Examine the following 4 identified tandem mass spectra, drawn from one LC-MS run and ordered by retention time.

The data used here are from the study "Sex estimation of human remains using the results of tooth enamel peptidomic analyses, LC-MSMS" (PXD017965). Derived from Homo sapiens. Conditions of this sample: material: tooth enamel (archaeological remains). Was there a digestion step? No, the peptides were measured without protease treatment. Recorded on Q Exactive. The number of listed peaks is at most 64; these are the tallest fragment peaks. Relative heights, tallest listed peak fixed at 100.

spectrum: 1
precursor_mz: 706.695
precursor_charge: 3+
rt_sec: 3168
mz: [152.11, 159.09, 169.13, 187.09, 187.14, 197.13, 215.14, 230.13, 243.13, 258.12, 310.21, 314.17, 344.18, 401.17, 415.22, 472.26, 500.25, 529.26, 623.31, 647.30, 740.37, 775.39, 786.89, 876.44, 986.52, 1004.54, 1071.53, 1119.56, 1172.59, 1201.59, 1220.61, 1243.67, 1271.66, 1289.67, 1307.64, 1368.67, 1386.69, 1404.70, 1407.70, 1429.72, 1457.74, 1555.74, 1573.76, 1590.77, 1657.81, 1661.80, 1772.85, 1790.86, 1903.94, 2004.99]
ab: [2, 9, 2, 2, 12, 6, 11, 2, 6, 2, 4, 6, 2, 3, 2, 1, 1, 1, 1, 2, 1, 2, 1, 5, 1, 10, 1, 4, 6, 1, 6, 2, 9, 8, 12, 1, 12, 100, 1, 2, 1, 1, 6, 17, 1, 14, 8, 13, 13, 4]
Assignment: LTLEAWPSTDKTKREEVD
Reliability: firm, 99%
Modifications: none
Elemental formula: C92H148N24O33
Fragment annotation:
159.09: W immonium
187.14: a2
197.13: b2-H2O
215.14: b2
230.13: internal AW-CO
243.13: internal LE
258.12: internal AW
310.21: b3-H2O
314.17: internal LEA
344.18: internal TLE
401.17: internal PSTD
415.22: internal TLEA
500.25: internal LEAW
529.26: internal PSTDK
647.30: y5
775.39: y6
786.89: y13-H2O++
876.44: y7
986.52: y8-H2O
1004.54: y8
1119.56: y9
1220.61: y10
1307.64: y11
1386.69: y12-H2O
1404.70: y12
1573.76: y13-NH3
1590.77: y13
1661.80: y14
1772.85: y15-H2O
1790.86: y15
1903.94: y16
2004.99: y17

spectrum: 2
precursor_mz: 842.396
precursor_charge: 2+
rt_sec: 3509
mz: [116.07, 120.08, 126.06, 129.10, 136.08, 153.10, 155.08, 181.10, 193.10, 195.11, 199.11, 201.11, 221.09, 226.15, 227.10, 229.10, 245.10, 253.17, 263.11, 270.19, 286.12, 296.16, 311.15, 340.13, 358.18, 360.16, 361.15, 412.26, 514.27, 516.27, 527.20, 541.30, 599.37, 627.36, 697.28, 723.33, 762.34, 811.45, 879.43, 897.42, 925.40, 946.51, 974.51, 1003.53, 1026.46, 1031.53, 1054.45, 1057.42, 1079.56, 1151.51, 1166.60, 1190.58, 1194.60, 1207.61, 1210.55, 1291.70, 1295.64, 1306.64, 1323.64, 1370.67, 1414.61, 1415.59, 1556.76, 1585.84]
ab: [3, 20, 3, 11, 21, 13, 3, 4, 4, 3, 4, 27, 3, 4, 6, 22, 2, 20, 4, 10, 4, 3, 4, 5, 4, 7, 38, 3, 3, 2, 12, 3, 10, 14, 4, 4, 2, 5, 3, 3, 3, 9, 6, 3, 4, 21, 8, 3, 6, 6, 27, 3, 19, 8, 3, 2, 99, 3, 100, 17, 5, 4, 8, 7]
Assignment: IRPPYPSYGYEPMGG
Reliability: firm, 99%
Modifications: none
Elemental formula: C78H110N18O22S
Fragment annotation:
136.08: Y immonium
253.17: b2-NH3
270.19: b2
286.12: internal PMG
358.18: internal PPY
361.15: y4
516.27: b9++
599.37: a5
627.36: b5
697.28: internal PSYGYE
811.45: b7
946.51: a8
974.51: b8
1003.53: a9
1031.53: b9
1057.42: y10
1166.60: a10
1194.60: b10
1295.64: a11
1323.64: b11
1414.61: y13

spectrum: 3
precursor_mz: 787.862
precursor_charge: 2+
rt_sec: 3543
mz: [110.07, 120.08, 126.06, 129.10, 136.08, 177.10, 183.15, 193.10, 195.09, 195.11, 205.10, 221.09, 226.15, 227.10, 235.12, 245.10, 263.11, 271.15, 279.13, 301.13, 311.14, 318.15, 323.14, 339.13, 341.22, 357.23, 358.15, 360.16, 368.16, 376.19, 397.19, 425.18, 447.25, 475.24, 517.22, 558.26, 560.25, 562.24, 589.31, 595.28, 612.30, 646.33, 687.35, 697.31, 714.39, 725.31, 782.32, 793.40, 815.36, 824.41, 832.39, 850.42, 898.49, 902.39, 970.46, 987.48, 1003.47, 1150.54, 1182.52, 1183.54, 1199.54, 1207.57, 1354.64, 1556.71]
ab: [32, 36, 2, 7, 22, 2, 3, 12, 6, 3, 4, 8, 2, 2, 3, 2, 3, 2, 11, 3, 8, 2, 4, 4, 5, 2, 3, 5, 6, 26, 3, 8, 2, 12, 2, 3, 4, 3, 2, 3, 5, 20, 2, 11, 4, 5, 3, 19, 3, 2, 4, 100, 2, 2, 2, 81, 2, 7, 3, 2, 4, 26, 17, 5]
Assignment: GYFGYHGFGGRPPY
Reliability: firm, 99%
Modifications: none
Elemental formula: C77H95N19O18
Fragment annotation:
110.07: H immonium
120.08: F immonium
136.08: Y immonium
177.10: internal FG-CO
193.10: a2
195.09: internal HG
195.11: internal PP
205.10: internal FG
221.09: b2
271.15: internal GGR
279.13: y2
301.13: internal YH
311.14: internal YF
358.15: internal GYH
368.16: b3
376.19: y3
397.19: a4
425.18: b4
589.31: y5
646.33: y6
697.31: a6
725.31: b6
782.32: b7
793.40: y7
850.42: y8
970.46: y9-NH3
987.48: y9
1150.54: y10
1182.52: b11-NH3
1199.54: b11
1207.57: y11
1354.64: y12

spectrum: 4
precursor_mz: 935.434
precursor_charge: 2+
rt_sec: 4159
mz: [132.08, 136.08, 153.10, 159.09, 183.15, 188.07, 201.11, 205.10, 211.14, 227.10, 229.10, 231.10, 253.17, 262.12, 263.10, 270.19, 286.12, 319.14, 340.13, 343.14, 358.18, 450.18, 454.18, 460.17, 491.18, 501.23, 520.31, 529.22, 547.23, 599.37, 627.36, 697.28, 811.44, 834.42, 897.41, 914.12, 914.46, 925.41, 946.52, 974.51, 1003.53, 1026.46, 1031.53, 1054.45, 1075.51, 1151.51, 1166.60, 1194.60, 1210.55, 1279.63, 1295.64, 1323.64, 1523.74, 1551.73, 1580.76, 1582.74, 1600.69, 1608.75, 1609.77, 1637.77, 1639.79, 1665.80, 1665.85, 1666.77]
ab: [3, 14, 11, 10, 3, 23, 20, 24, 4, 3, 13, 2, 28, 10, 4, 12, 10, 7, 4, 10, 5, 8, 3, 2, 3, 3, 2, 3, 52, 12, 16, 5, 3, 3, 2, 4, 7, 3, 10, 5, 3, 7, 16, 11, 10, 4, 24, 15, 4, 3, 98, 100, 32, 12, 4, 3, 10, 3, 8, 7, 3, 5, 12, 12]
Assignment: IRPPYPSYGYEPMGGW
Reliability: firm, 99%
Modifications: none
Elemental formula: C89H120N20O23S
Fragment annotation:
136.08: Y immonium
159.09: W immonium
201.11: internal PM-CO
205.10: y1
227.10: internal EP
229.10: internal PM
253.17: b2-NH3
262.12: y2
270.19: b2
286.12: internal PMG
319.14: y3
343.14: internal PMGG
358.18: internal PPY
450.18: y4
547.23: y5
599.37: a5
627.36: b5
697.28: internal PSYGYE
811.44: b7
946.52: a8
974.51: b8
1003.53: a9
1031.53: b9
1166.60: a10
1194.60: b10
1295.64: a11
1323.64: b11
1523.74: a13
1551.73: b13
1580.76: a14
1600.69: y14
1608.75: b14